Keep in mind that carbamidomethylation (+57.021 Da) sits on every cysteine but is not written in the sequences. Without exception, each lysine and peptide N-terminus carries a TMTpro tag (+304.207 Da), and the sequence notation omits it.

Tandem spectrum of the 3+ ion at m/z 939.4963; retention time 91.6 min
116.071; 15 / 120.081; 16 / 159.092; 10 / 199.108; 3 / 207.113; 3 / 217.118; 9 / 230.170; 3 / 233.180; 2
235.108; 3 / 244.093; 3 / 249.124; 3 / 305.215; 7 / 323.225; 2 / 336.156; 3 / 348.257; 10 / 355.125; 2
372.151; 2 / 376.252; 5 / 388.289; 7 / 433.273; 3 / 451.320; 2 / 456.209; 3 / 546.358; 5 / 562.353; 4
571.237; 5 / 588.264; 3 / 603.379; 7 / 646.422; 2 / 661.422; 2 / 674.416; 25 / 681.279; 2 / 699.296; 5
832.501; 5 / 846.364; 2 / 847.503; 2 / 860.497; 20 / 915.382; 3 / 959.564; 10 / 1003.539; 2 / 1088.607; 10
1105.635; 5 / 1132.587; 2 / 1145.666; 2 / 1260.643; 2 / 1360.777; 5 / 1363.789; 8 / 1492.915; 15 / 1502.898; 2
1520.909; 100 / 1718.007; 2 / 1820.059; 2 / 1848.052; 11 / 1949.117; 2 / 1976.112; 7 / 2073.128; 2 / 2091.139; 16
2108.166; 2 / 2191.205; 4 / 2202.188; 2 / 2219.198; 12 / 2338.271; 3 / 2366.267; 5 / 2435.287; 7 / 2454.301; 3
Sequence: AGLGAWVEKPTEQDQFSFTP, 99%
Calculated mass: 2815.4678 Da | Precursor mass error: -0.3 ppm | Explained intensity: 86% | Bonds covered: 16 of 19 | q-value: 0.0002 | Protein match: Double-stranded RNA-specific editase 1 (Adarb1, P51400) | Location: 692-711 | Organism: Rattus norvegicus | Measured neutral mass: 2815.467 Da | Residues whose order the peaks leave open: P10-E12, S17-F18
Identified fragments: [(116.07, "y1"), (217.12, "y2"), (376.25, "b1"), (433.27, "b2"), (546.36, "b3"), (603.38, "b4"), (674.42, "b5"), (860.50, "b6"), (959.56, "b7"), (1088.61, "b8"), (1520.91, "b9"), (1848.05, "b12"), (1976.11, "b13"), (2091.14, "b14"), (2219.20, "b15"), (2366.27, "b16"), (199.11, "y2-H2O"), (1502.90, "b9-H2O"), (2073.13, "b14-H2O"), (2202.19, "b15-NH3"), (2435.29, "b17-H2O"), (348.26, "a1"), (646.42, "a5"), (832.50, "a6"), (1492.92, "a9"), (1820.06, "a12"), (2191.21, "a15"), (2338.27, "a16"), (207.11, "internal FS-CO"), (235.11, "internal FS"), (244.09, "internal QD"), (249.12, "internal FT"), (336.16, "internal SFT"), (372.15, "internal QDQ"), (456.21, "internal PTEQ"), (562.35, "internal EK"), (571.24, "internal PTEQD"), (661.42, "internal VEK"), (699.30, "internal PTEQDQ"), (847.50, "internal WVEK"), (120.08, "immonium F"), (159.09, "immonium W"), (305.22, "intact tag")]

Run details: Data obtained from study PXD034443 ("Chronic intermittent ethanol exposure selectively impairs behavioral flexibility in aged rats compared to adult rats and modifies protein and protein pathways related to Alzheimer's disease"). The sample was sourced from Rattus norvegicus. Sample conditions: material: hippocampus; time: aged (70 weeks old at start); tmt mix: ethanol gavage and water gavage rats; fraction: 6. The peptides result from digestion with trypsin. The peptides were measured on Q Exactive HF.